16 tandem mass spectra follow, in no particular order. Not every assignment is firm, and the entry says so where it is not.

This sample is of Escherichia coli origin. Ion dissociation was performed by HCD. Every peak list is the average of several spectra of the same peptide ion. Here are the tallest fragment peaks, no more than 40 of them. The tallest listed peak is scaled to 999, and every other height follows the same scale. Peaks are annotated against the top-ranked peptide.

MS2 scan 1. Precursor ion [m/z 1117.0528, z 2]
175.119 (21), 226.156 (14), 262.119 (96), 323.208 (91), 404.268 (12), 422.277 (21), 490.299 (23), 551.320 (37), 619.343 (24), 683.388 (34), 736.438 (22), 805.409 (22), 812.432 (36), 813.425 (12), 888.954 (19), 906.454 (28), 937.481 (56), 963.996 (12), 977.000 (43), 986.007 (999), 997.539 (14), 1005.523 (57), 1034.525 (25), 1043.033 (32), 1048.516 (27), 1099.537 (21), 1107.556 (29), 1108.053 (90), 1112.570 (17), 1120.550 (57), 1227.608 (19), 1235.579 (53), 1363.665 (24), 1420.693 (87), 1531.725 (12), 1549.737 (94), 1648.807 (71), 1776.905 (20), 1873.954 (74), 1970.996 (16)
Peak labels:
y(1)	175.119
y(4)	490.299
y(5)	619.343
y(7)	805.409
y(8)	906.454
y(9)	1005.523
y(10)	1120.550
y(11)	1235.579
y(12)	1363.665
y(13)	1420.693
y(14)	1549.737
y(15)	1648.807
y(16)	1776.905
y(16)²⁺	888.954
y(17)	1873.954
y(17)²⁺	937.481
y(18)	1970.996
y(18)²⁺	986.007
y(14)-H2O	1531.725
y(18)-H2O²⁺	977.000
y(19)-H2O²⁺	1034.525
precursor-H2O²⁺	1108.053
internal PK	226.156
internal PPK	323.208
internal PPKV	422.277
internal PPKVE	551.320
Peptide matches:
  FN(deam)PPKVEGKDDVTGEELTTR - 0.99
Intensity explained: 84%
From protein: Adenylate kinase (adk, P69441)

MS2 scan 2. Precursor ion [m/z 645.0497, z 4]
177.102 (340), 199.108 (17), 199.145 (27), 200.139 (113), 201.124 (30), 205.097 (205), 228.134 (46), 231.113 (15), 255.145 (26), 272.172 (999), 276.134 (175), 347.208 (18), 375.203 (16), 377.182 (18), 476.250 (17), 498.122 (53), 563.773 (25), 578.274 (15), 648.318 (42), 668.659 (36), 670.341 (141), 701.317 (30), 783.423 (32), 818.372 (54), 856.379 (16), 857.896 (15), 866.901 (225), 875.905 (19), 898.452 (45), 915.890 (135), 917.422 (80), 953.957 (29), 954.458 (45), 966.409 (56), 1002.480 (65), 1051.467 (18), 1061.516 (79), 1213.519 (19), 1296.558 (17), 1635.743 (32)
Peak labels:
y(2)	272.172
y(9)²⁺	563.773
y(17)²⁺	1051.467
y(17)³⁺	701.317
b(2)	205.097
b(3)	276.134
b(4)	375.203
b(5)	476.250
y(2)-NH3	255.145
y(16)-H3PO4²⁺	953.957
y(17)-H3PO4²⁺	1002.480
a(2)	177.102
a(4)	347.208
internal TP	199.108
internal VT	201.124
y(16)-H3PO4²⁺ isotope	954.458
Peptide matches:
  GFAVTPPELT(ph)KDDERYPGHDPR - 0.90
Intensity explained: 61%
From protein: 2,3-bisphosphoglycerate-dependent phosphoglycerate mutase (gpmA, P62707)

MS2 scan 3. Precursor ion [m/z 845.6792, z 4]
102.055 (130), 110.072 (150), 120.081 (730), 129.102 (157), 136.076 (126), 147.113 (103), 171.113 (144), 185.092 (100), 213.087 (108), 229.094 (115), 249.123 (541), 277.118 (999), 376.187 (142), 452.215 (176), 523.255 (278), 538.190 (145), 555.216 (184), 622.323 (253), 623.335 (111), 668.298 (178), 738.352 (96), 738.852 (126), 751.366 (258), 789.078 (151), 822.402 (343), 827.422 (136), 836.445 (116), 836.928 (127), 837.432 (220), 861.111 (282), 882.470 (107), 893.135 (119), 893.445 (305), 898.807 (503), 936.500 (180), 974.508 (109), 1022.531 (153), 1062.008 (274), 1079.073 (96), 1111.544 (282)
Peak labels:
y(1)	147.113
y(8)	882.470
y(15)²⁺	837.432
y(18)²⁺	1022.531
y(19)²⁺	1079.073
y(21)³⁺	789.078
y(22)³⁺	827.422
y(23)³⁺	861.111
y(24)³⁺	898.807
y(25)³⁺	936.500
y(26)³⁺	974.508
y(1)-H2O	129.102
b(2)-H2O	213.087
b(5)-H2O	555.216
b(6)-H2O	668.298
a(1)	102.055
imm H	110.072
imm F	120.081
Peptide matches:
  ETNNNILTDAHIEQIMQVFASKEDVAHLAK - 0.90
Intensity explained: 42%

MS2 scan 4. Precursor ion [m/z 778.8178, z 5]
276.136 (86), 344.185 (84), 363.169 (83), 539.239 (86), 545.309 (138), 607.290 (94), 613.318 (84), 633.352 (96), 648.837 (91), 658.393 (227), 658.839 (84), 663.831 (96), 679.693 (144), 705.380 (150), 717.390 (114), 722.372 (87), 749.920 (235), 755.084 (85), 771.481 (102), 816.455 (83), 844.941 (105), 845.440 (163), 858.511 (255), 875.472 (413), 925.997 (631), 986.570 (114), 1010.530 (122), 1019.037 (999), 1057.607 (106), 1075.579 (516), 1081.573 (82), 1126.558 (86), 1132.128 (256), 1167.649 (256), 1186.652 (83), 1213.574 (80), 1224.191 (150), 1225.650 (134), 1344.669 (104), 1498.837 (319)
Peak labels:
y(4)	545.309
y(5)	658.393
y(6)	771.481
y(7)	858.511
y(8)	986.570
y(9)	1057.607
y(10)	1186.652
y(13)	1498.837
y(13)²⁺	749.920
y(16)²⁺	875.472
y(17)²⁺	925.997
y(18)²⁺	1019.037
y(18)³⁺	679.693
y(19)²⁺	1075.579
y(19)³⁺	717.390
y(20)²⁺	1132.128
y(20)³⁺	755.084
y(21)²⁺	1167.649
y(22)²⁺	1224.191
y(22)³⁺	816.455
b(3)	276.136
b(4)	363.169
b(13)	1344.669
b(14)²⁺	722.372
y(18)-NH3²⁺	1010.530
b(12)-H2O	1213.574
b(12)-H2O²⁺	607.290
b(13)-H2O²⁺	663.831
Peptide matches:
  FAGSPLGHEFTSLVLALLWTGGHPSKEAQSLLEQIR - 0.99
Intensity explained: 83%
From protein: Alkyl hydroperoxide reductase subunit F (ahpF, P35340)

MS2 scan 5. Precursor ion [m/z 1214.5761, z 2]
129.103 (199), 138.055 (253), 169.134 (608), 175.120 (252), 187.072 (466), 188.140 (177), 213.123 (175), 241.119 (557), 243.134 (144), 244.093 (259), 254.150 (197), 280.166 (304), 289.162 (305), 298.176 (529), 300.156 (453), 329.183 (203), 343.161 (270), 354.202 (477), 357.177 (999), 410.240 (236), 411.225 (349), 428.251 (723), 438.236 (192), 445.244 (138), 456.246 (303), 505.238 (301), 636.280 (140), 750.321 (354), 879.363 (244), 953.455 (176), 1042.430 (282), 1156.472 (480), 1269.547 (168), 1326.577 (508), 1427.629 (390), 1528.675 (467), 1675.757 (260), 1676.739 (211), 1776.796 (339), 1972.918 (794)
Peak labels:
y(1)	175.120
y(2)	289.162
y(4)	505.238
y(5)	636.280
y(6)	750.321
y(7)	879.363
y(8)	1042.430
y(9)	1156.472
y(10)	1269.547
y(11)	1326.577
y(12)	1427.629
y(13)	1528.675
y(14)	1675.757
y(15)	1776.796
y(17)	1972.918
b(2)	187.072
b(3)	300.156
b(4)	357.177
b(5)	456.246
b(5)-H2O	438.236
a(4)	329.183
a(5)	428.251
internal EL	243.134
internal EN	244.093
internal GVP	254.150
internal PVT-H2O	280.166
internal PVT	298.176
internal PVTF	445.244
y(14) isotope	1676.739
Peptide matches:
  GELGVPVTFTTGLNYENMSENR - 0.99
Intensity explained: 75%
From protein: Pyrroloquinoline quinone transporter (pqqU, P76115)

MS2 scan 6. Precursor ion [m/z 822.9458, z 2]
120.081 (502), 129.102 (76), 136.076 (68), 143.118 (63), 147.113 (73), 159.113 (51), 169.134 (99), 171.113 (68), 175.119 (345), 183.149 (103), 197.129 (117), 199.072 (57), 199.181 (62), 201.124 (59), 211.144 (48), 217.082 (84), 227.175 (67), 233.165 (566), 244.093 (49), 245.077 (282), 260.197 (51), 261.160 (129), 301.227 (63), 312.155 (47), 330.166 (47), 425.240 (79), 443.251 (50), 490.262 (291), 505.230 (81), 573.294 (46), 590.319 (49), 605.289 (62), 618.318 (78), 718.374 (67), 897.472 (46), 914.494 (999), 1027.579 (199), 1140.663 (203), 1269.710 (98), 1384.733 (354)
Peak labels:
y(1)	175.119
y(4)	490.262
y(5)	605.289
y(6)	718.374
y(8)	914.494
y(9)	1027.579
y(10)	1140.663
y(11)	1269.710
y(12)	1384.733
b(2)	261.160
b(4)	505.230
b(5)	618.318
y(8)-NH3	897.472
a(2)	233.165
a(5)	590.319
internal PV-CO	169.134
internal LP-CO	183.149
internal PV	197.129
internal LL-CO	199.181
internal SL	201.124
internal LP	211.144
internal N(deam)E-CO	217.082
internal LL	227.175
internal N(deam)E	245.077
internal PVID	425.240
imm F	120.081
Peptide matches:
  FIN(deam)ELLPVIDSLDR - 0.99
Intensity explained: 86%
From protein: Protein GrpE (grpE, P09372)

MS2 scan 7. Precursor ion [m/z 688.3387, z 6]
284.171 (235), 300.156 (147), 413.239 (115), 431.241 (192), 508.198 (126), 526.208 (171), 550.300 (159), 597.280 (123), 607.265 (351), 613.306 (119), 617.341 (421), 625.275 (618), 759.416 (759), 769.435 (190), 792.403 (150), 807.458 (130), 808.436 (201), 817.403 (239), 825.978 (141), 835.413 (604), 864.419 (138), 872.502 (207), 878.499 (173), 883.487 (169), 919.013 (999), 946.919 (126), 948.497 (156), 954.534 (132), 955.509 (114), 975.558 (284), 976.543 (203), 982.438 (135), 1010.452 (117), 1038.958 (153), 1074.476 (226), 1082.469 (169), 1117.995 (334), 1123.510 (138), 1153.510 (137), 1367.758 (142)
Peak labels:
y(2)	284.171
y(3)	431.241
y(5)	617.341
y(7)	759.416
y(8)	872.502
b(4)	526.208
b(5)	625.275
b(7)	835.413
b(8)	948.497
b(4)-H2O	508.198
b(5)-H2O	607.265
b(7)-H2O	817.403
a(5)	597.280
Peptide matches:
  EVC(cam)HVPLIASGGAGTMEHFLEAFRDADVDGALAASVFHK - 0.60
  something else - 0.40

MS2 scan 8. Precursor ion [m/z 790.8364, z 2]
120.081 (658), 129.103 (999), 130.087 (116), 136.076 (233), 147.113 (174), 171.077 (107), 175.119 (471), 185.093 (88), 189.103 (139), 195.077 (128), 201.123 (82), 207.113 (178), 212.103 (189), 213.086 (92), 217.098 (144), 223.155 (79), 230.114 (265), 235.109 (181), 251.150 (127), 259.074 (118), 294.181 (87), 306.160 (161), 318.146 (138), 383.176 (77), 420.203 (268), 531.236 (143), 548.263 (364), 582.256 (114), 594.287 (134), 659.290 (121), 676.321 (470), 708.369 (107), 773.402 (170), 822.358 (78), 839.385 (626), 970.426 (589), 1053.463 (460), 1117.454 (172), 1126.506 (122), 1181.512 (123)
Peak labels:
y(1)	175.119
y(2)	306.160
y(3)	420.203
y(4)	548.263
y(5)	676.321
y(6)	839.385
y(7)	970.426
y(8)	1117.454
b(2)	235.109
y(4)-NH3	531.236
y(5)-NH3	659.290
y(6)-NH3	822.358
y(8)-CH4SO	1053.463
y(9)-CH4SO	1181.512
b(2)-H2O	217.098
b(3)-H2O	318.146
a(2)	207.113
internal TQ-H2O	212.103
internal TQ	230.114
imm F	120.081
imm Y	136.076
Peptide matches:
  FSTQM(ox)MYQQNMR - 0.98
Intensity explained: 66%
From protein: Flagellar hook-associated protein 3 (flgL, P29744)

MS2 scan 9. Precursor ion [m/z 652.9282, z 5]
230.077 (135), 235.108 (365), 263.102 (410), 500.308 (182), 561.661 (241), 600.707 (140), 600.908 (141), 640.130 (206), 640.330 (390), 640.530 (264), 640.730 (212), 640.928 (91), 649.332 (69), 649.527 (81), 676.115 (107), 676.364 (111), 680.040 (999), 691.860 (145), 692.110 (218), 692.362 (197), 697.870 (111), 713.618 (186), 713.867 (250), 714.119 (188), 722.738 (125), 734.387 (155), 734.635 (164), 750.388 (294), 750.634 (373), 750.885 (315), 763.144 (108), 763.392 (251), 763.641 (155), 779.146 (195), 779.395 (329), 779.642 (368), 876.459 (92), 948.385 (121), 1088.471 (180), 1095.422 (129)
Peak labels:
y(8)²⁺	500.308
y(14)³⁺	561.661
y(17)³⁺	680.040
y(18)³⁺	722.738
y(22)³⁺	876.459
b(2)	263.102
b(8)	948.385
b(9)	1095.422
a(2)	235.108
precursor-CH4SO⁵⁺	640.130
precursor-H2O⁵⁺	649.332
precursor-NH3⁵⁺	649.527
precursor-CH4SO⁵⁺ isotope	640.330
precursor-CH4SO⁵⁺ 2nd isotope	640.530
precursor-CH4SO⁵⁺ 3rd isotope	640.730
Peptide matches:
  FDFSHNEAM(ox)KPEEIRAVEDLVNTQIRR - 0.90
Intensity explained: 44%
From protein: Alanine--tRNA ligase (alaS, P00957)

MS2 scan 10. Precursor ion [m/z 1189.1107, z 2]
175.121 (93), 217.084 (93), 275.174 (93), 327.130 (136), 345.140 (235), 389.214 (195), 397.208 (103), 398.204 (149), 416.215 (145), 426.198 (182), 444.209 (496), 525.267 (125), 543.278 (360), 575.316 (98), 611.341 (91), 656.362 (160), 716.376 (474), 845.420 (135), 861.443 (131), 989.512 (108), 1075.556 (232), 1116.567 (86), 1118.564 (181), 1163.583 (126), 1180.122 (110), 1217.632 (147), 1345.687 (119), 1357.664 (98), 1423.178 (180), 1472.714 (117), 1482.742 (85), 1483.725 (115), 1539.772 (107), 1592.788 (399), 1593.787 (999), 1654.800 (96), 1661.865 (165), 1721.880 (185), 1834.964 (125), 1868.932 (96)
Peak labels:
y(3)	275.174
y(15)	1593.787
y(16)	1721.880
y(16)²⁺	861.443
y(17)	1834.964
b(3)	345.140
b(4)	444.209
b(5)	543.278
b(6)	656.362
b(3)-H2O	327.130
b(4)-H2O	426.198
b(5)-H2O	525.267
a(4)	416.215
precursor-H2O²⁺	1180.122
Peptide matches:
  ETNVVLKPGMTFTIEPMVN(deam)AGK - 0.90
Intensity explained: 47%
From protein: Methionine aminopeptidase (map, P0AE18)

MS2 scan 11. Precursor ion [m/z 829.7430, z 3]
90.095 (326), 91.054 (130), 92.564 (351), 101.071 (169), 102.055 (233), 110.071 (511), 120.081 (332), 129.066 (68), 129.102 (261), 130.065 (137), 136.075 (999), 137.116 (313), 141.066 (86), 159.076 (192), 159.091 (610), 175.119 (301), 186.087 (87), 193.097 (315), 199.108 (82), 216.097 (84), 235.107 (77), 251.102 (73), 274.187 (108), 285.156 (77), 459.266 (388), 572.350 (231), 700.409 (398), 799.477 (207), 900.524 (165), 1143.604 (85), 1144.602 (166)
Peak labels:
y(1)	175.119
y(2)	274.187
y(4)	459.266
y(5)	572.350
y(6)	700.409
y(7)	799.477
y(8)	900.524
y(10)	1143.604
a(2)	159.076
internal AGS	216.097
internal GQV	285.156
imm Q	101.071
imm E	102.055
Peptide matches:
  GEVVN(deam)AACAVDAGSVDQTVQLGQVR - 0.90
Intensity explained: 35%
From protein: Type-1 fimbrial protein, A chain (fimA, P04128)

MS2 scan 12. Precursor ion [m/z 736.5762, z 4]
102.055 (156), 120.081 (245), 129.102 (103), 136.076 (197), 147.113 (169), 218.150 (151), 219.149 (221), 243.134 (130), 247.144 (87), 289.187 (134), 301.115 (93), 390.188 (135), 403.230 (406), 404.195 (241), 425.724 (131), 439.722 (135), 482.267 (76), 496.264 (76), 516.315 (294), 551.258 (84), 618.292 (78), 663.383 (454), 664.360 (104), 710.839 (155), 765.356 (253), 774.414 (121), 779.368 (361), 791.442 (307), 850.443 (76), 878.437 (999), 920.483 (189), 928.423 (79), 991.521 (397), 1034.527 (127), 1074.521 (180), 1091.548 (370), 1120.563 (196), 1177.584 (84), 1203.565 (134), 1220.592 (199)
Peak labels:
y(1)	147.113
y(3)	404.195
y(5)	618.292
y(6)	765.356
y(7)	928.423
b(2)	247.144
y(1)-H2O	129.102
a(2)	219.149
imm E	102.055
imm F	120.081
imm Y	136.076
Peptide matches:
  FVPGEHWHSFEGYAENQYFVDPC(cam)K - 0.90
Intensity explained: 23%
From protein: Inducible ornithine decarboxylase (speF, P24169)

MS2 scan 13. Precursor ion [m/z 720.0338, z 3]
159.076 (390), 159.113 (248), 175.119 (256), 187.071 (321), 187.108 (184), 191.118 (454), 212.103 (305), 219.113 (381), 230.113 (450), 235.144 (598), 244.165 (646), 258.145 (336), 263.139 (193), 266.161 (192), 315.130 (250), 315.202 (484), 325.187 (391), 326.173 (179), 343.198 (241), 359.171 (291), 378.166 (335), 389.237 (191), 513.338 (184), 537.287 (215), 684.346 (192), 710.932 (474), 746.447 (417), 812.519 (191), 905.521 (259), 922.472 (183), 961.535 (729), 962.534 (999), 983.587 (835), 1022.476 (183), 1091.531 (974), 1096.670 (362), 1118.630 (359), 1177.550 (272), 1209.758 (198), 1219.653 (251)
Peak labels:
y(1)	175.119
y(6)	684.346
y(9)	1091.531
b(2)	187.071
b(3)	315.130
a(2)	159.076
Peptide matches:
  GEQFLINHKPFYFTGFGR - 0.90
Intensity explained: 16%
From protein: Beta-glucuronidase (uidA, P05804)

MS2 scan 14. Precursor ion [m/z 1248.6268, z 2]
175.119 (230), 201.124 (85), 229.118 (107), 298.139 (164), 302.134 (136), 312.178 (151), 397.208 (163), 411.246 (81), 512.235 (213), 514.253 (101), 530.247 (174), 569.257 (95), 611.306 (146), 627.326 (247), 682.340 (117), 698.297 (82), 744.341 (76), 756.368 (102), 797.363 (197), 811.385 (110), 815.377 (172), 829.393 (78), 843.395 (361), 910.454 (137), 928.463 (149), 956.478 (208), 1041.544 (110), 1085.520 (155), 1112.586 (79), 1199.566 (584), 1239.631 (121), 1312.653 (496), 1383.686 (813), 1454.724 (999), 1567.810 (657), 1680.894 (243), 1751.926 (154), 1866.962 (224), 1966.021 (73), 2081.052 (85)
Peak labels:
y(1)	175.119
y(2)	312.178
y(3)	411.246
y(5)	627.326
y(6)	756.368
y(7)	843.395
y(8)	956.478
y(9)	1085.520
b(2)	229.118
b(5)	530.247
b(7)	744.341
b(8)	815.377
b(9)	928.463
b(10)	1041.544
b(11)	1112.586
b(3)-H2O	298.139
b(4)-H2O	397.208
b(5)-H2O	512.235
b(6)-H2O	611.306
b(8)-H2O	797.363
b(9)-H2O	910.454
a(2)	201.124
precursor-H2O²⁺	1239.631
internal SVD	302.134
Peptide matches:
  EVSVDVDALLAAIN(deam)EISESEVHR - 0.99
Intensity explained: 43%
From protein: Uncharacterized protein YodD (yodD, P64519)

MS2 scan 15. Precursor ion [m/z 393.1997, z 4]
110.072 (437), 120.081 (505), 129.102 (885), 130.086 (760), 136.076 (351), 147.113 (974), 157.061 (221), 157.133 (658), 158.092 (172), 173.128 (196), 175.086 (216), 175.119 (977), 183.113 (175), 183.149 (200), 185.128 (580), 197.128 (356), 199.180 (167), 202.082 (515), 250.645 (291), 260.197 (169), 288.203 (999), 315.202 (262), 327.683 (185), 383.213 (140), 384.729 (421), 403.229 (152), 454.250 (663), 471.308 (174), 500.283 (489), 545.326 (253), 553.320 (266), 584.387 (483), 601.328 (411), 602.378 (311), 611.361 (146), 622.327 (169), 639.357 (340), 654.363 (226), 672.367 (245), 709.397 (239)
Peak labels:
y(1)	175.119
y(3)	383.213
y(4)	454.250
y(5)	553.320
y(6)	654.363
y(6)²⁺	327.683
y(1)-NH3	158.092
imm H	110.072
imm F	120.081
Peptide matches:
  FPATENAANTVAHAR - 0.90
Intensity explained: 23%
From protein: Phospho-2-dehydro-3-deoxyheptonate aldolase, Phe-sensitive (aroG, P0AB91)

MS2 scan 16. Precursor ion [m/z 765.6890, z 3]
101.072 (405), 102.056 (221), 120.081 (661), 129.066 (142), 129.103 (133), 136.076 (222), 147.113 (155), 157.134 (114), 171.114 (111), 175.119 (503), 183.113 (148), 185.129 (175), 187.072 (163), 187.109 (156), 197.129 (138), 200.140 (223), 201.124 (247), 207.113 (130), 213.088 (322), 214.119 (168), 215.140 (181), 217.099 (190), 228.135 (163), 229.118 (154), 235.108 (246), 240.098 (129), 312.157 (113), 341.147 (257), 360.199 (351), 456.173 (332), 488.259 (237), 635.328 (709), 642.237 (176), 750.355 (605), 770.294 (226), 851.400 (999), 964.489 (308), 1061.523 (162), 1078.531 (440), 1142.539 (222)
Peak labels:
y(1)	175.119
y(3)	360.199
y(4)	488.259
y(5)	635.328
y(6)	750.355
y(7)	851.400
y(8)	964.489
b(2)	235.108
b(2)-H2O	217.099
a(2)	207.113
internal SL-H2O	183.113
internal GE	187.072
internal LT-H2O	197.129
internal QV-CO	200.140
internal SL	201.124
internal PD	213.088
internal LT	215.140
internal QV	228.135
internal N(deam)L	229.118
internal PDQ	341.147
internal PDQD	456.173
internal PDQDGE	642.237
imm Q	101.072
imm E	102.056
imm F	120.081
Peptide matches:
  FSLPDQDGEQVN(deam)LTDFQGQR - 0.50
  FSLPDQDGEQ(deam)VNLTDFQGQR - 0.20
  FSLPDQ(deam)DGEQVNLTDFQGQR - 0.20
From protein: Peroxiredoxin Bcp (bcp, P0AE52)